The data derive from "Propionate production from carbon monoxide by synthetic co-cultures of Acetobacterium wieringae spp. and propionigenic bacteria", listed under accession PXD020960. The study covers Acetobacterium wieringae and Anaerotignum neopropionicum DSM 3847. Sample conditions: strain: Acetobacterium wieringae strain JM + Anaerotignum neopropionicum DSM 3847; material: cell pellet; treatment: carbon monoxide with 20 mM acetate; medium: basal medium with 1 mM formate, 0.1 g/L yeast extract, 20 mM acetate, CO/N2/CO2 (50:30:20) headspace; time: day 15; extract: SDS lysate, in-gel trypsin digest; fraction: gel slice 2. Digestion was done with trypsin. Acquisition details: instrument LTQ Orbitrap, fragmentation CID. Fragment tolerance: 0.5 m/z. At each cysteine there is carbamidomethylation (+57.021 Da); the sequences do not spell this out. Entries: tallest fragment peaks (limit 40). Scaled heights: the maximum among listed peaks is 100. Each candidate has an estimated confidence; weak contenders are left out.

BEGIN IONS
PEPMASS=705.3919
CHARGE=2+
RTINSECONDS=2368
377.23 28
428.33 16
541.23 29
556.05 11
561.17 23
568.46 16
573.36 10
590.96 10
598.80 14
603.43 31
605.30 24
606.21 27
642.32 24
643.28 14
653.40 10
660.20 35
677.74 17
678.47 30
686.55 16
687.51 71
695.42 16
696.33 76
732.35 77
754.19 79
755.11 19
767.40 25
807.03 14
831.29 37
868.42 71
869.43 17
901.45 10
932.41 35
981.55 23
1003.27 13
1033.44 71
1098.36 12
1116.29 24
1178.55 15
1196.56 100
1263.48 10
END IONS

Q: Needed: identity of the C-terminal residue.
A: K (lysine).

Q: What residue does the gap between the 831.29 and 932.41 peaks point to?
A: The two peaks differ by 101.12; this matches threonine (T), residue mass 101.05.

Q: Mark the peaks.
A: 603.43 -> y5 | 732.35 -> y6 +E | 831.29 -> y7 +V | 932.41 -> y8 +T | 1033.44 -> y9 +T | 1196.56 -> y10 +Y | 598.80 -> y10++ | 377.23 -> b3 +NVY | 678.47 -> b6 +TTV | 1003.27 -> b9 +EPV | 1116.29 -> b10 +L | 1263.48 -> b11 +F | 1178.55 -> y10-H2O | 561.17 -> b5-H2O | 660.20 -> b6-H2O | 1098.36 -> b10-H2O | 696.33 -> p-H2O++

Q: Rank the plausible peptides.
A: NVYTTVEPVLFK
Chance of being right: 99%